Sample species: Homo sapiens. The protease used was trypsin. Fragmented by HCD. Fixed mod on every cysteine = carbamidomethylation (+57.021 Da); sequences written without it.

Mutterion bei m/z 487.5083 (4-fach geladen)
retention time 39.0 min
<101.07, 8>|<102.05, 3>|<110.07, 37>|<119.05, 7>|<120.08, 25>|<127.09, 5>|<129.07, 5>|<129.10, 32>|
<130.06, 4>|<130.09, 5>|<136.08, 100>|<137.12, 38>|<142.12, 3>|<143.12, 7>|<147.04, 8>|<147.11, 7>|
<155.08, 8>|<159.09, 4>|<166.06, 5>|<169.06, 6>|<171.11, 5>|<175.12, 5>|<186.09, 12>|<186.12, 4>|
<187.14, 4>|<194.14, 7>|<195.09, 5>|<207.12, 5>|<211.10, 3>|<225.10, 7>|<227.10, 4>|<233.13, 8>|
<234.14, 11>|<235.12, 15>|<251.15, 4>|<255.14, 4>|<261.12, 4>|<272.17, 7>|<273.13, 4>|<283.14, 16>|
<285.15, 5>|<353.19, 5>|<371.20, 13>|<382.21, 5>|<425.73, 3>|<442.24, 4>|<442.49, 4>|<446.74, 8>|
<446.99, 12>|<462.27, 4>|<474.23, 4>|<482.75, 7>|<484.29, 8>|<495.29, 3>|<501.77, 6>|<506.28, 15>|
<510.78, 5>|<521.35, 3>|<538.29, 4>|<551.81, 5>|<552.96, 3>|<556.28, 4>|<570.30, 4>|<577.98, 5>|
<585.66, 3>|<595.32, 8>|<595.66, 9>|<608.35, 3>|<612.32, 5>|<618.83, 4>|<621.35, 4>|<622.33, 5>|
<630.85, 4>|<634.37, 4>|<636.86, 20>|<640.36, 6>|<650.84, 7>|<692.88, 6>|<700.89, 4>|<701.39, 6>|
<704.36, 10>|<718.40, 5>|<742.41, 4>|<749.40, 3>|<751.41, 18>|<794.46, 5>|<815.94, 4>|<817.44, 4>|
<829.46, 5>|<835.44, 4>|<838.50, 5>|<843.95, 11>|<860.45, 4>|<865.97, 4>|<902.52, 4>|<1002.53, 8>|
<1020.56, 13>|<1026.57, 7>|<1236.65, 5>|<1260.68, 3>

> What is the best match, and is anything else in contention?
YPGQTQGLDRLPHLHSK [almost certain]

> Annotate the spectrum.
- y1, 147.11
- y2, 234.14
- y3, 371.20
- y4, 484.29
- y5, 621.35
- y6, 718.40
- y9++, 551.81
- y10++, 608.35
- y11++, 636.86
- y12++, 700.89
- y13++, 751.41
- y15++, 843.95
- y16+++, 595.32
- y16++++, 446.74
- b2, 261.12
- y1-H2O, 129.10
- y1-NH3, 130.09
- y3-H2O, 353.19
- y13-H2O++, 742.41
- y15-NH3++, 835.44
- a2, 233.13
- internal-PGQ, 283.14
- internal-GLDR, 442.24
- imm Q, 101.07
- imm H, 110.07
- imm Y, 136.08
- y16++++ isotope, 446.99
- y16+++ isotope, 595.66
- y12++ isotope, 701.39